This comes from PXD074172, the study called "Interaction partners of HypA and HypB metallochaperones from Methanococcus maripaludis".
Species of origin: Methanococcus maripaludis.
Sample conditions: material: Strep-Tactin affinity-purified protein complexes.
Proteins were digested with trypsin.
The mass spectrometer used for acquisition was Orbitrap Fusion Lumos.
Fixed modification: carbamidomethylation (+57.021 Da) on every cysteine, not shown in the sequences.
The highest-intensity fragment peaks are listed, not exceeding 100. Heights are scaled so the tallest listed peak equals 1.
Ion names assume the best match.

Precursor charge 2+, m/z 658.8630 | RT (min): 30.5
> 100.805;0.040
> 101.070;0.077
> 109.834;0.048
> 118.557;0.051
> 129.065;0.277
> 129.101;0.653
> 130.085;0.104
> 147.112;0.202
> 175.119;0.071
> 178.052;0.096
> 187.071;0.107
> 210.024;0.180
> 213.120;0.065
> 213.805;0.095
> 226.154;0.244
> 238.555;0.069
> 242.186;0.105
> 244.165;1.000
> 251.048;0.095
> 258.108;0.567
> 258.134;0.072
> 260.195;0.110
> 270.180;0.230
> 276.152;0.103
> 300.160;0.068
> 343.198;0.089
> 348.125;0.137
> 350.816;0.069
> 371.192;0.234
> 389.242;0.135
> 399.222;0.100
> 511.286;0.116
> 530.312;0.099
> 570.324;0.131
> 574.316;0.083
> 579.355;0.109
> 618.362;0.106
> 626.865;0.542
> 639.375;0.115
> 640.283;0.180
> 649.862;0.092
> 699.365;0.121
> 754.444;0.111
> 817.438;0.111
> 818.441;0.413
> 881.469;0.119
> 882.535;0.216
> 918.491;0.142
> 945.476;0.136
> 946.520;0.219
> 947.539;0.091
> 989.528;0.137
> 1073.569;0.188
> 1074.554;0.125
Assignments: y1 +K = 147.112 | y2 +P = 244.165 | y5 +M(ox)VK = 618.362 | y7 +AE = 818.441 | y9(2+) +LK = 530.312 | b2 +GA = 129.065 | b3 +E = 258.108 | b4 +L = 371.192 | b6 +KA = 570.324 | b7 +E = 699.365 | b9 +M(ox)V = 945.476 | b10 +K = 1073.569 | y1-H2O = 129.101 | y1-NH3 = 130.085 | y2-H2O = 226.154 | y7-CH4SO = 754.444 | y8-CH4SO = 882.535 | b9-CH4SO = 881.469 | a2 = 101.070 | a4 = 343.198 | precursor-CH4SO(2+) = 626.865 | precursor-H2O(2+) = 649.862 | int. LK = 242.186
Sequence: GAELKAEM(ox)VKPK (0.99)
Modifications: oxidation on M8
Chemical formula: C57H101N15O18S
Mass error: -4.2 ppm
Intensity explained: 63%
Backbone bonds with an ion: 9 of 11
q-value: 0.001
From protein: Hydrogenase maturation factor HypA (hypA, Q6M0H0)
Protein positions: 64-75
Taxon: Methanococcus maripaludis
Observed mass: 1315.711 Da